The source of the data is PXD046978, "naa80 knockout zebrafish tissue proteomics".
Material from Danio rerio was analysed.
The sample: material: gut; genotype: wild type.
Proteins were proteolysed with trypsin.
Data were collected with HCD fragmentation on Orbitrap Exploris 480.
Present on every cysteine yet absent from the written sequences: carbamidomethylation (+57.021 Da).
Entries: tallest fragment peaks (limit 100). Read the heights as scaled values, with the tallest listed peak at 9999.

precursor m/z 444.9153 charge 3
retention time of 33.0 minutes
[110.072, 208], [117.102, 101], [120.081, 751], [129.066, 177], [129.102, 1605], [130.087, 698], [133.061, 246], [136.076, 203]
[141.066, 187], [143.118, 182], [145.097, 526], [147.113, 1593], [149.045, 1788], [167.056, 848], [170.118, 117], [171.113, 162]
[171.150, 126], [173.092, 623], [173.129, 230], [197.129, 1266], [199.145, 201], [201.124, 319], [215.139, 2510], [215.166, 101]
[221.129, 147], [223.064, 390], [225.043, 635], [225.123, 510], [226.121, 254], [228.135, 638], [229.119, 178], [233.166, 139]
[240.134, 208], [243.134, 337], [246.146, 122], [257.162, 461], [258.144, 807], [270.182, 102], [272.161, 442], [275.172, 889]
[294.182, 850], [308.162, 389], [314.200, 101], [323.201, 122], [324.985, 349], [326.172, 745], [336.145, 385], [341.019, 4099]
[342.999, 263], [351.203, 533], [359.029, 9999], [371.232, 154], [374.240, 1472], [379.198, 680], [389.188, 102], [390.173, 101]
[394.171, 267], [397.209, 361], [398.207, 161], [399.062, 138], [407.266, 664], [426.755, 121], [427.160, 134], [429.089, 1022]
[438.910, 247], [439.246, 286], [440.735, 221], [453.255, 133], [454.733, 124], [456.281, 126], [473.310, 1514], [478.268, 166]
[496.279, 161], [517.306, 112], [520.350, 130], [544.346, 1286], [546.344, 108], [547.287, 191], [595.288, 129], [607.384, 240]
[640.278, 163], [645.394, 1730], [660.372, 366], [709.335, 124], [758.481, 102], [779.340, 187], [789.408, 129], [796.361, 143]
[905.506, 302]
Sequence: QGNKPSNSIIFK
Reliability: probable
Could also be: none
PTMs: none
Chemical formula: C59H97N17O18
Calculated mass: 1331.7197 Da
Precursor mass error: +3.2 ppm
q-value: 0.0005
Taxon: Danio rerio
Neutral mass: 1331.724 Da
Termini: one end was not made by the enzyme
What each peak is:
m/z 147.11: y_1
m/z 294.18: y_2
m/z 407.27: y_3
m/z 520.35: y_4
m/z 607.38: y_5
m/z 905.51: y_8
m/z 453.26: y_8++
m/z 517.31: y_9++
m/z 129.10: y_1-H2O
m/z 130.09: y_1-NH3
m/z 595.29: b_6-NH3
m/z 796.36: b_8-NH3
m/z 454.73: b_9-H2O++
m/z 438.91: parent-H2O+++
m/z 120.08: F immonium
m/z 439.25: parent-H2O+++ M+1